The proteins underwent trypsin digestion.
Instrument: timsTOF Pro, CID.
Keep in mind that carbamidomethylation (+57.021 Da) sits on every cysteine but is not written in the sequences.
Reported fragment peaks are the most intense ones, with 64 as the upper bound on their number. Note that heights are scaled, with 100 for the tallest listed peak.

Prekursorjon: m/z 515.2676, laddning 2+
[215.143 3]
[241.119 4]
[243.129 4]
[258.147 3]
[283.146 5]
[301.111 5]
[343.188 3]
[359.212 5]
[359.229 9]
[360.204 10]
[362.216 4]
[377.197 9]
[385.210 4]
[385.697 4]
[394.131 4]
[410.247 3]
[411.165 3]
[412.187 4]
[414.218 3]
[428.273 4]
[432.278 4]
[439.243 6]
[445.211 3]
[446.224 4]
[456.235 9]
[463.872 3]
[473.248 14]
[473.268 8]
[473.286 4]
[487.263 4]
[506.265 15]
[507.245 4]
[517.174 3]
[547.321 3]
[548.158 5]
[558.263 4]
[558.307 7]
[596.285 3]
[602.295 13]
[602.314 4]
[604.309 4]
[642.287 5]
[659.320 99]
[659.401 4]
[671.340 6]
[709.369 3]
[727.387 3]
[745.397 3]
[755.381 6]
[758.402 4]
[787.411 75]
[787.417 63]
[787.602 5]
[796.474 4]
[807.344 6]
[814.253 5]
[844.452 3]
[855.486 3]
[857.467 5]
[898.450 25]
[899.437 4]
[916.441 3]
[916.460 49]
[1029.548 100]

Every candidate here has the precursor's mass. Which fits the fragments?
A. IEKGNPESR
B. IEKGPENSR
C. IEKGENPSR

Answer: C
Looking at matched b and y ions, we get 5 for A, 5 for B and 7 for C.

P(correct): 0.99
Annotated peaks: [(359.212, "y3 +PSR"), (473.248, "y4 +N"), (602.295, "y5 +E"), (659.320, "y6 +G"), (787.411, "y7 +K"), (916.441, "y8 +E"), (243.129, "b2 +IE"), (671.340, "b6"), (642.287, "y6-NH3"), (385.210, "y7-H2O++"), (385.697, "y7-NH3++"), (898.450, "y8-H2O"), (899.437, "y8-NH3"), (410.247, "b4-H2O"), (215.143, "a2"), (506.265, "precursor-H2O++")]